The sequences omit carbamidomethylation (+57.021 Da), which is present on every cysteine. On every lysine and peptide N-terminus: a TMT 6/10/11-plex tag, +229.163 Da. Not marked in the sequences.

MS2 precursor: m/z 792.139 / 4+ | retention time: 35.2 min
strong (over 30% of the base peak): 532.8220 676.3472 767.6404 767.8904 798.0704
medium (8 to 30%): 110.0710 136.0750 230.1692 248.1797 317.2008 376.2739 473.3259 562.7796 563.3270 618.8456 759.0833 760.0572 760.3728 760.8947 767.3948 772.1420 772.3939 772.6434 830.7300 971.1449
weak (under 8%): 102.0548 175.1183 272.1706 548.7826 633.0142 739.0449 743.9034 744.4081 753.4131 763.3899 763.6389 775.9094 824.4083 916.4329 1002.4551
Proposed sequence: SPFDYREPPTLDS[Phospho]DGDGSKPPPPR
ID confidence: 80%
Runners-up: SPFDYREPPT[Phospho]LDSDGDGSKPPPPR (10%)
Source protein: Uncharacterized protein (LOC110439911, A0AC58G2E8) | Protein positions: 7-30 | Protein's organism: Danio rerio
Fragment assignments under the best match: y1 (175.1183), y2 (272.1706), y5 (563.3270), y8++ (532.8220), y10++ (618.8456), y20+++ (830.7300), b1 (317.2008), b4 (676.3472), b7++ (562.7796), b12++ (824.4083), b14-H3PO4++ (916.4329), b16-H3PO4++ (1002.4551), prec-H3PO4++++ (767.6404), E immonium (102.0548), Y immonium (136.0750), intact tag (230.1692), prec-H3PO4++++ isotope (767.8904)

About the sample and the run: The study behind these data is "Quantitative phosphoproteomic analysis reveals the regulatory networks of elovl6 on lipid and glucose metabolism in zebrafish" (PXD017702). Biological source: Danio rerio. Sample details: material: liver; extract: IMAC phosphopeptide enrichment; tmt mix: wild type and elovl6 knockout livers. Digestion of the proteins employed trypsin. Instrument: Q Exactive Plus; fragmentation: HCD.